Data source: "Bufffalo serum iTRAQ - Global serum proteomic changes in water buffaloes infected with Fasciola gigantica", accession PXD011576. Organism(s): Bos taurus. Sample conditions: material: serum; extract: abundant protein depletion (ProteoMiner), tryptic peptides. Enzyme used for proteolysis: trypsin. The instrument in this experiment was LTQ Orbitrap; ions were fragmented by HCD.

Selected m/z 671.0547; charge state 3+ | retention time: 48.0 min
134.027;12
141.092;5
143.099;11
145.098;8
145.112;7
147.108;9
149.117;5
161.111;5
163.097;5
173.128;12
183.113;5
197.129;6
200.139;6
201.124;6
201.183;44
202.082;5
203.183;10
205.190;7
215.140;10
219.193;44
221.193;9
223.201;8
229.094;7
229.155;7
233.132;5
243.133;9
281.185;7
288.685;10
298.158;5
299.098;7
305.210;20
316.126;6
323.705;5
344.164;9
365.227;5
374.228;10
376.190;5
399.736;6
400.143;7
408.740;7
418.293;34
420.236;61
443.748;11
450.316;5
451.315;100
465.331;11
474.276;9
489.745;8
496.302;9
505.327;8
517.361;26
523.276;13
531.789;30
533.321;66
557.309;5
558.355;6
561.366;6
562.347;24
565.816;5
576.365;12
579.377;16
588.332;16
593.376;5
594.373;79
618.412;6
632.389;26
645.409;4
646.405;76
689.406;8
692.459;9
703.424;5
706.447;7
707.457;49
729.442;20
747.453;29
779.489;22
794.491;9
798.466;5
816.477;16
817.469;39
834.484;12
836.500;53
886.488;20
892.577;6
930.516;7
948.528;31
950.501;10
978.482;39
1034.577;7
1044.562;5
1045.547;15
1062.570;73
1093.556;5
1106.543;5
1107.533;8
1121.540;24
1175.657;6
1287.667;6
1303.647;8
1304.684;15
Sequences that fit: not identified
Observed mass: 2010.142 Da